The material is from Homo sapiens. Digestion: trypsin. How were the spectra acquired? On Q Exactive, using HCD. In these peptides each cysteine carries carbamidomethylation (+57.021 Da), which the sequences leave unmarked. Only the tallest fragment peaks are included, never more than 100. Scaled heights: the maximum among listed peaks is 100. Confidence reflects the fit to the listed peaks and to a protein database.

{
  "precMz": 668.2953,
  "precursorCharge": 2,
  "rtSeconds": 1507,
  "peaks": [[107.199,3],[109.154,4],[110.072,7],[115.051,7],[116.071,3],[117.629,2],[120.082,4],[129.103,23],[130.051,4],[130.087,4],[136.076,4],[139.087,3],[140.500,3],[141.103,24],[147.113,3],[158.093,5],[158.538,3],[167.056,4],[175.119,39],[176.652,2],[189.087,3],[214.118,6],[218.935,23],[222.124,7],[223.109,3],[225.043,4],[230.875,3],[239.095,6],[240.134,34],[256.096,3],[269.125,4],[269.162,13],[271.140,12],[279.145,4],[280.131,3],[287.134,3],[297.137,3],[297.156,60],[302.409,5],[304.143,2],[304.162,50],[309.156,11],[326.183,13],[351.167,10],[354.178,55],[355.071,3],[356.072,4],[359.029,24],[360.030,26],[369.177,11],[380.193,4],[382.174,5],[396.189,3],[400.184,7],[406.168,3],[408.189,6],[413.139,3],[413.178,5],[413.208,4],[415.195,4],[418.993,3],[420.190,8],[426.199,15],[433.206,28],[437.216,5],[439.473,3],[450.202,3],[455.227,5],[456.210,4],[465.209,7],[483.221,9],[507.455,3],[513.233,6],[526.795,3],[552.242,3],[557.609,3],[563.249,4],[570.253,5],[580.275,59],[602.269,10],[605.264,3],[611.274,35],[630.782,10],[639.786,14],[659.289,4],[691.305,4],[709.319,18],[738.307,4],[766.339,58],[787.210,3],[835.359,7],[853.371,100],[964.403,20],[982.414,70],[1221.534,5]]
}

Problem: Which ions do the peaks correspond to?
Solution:
| m/z | ion |
|---|---|
| 120.08 | immonium F |
| 158.09 | y1-NH3 |
| 175.12 | y1 |
| 287.13 | y2-NH3 |
| 304.16 | y2 |
| 326.18 | a2 |
| 354.18 | b2 |
| 415.20 | y3-H2O |
| 433.21 | y3 |
| 455.23 | a3 |
| 465.21 | b3-H2O |
| 483.22 | b3 |
| 552.24 | b4-H2O |
| 563.25 | y4-NH3 |
| 570.25 | b4 |
| 580.28 | y4 |
| 659.29 | parent-H2O^2 |
| 691.31 | y5-H2O |
| 709.32 | y5 |
| 738.31 | b6-H2O |
| 766.34 | y6 |
| 835.36 | y7-H2O |
| 853.37 | y7 |
| 964.40 | y8-H2O |
| 982.41 | y8 |

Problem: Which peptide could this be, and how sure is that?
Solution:
1. [-17.0265]-QK[+114.0429]ESGEFEER: very high

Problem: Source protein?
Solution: Telomerase protein component 1 (TEP1, Q99973), residues 2441 to 2450.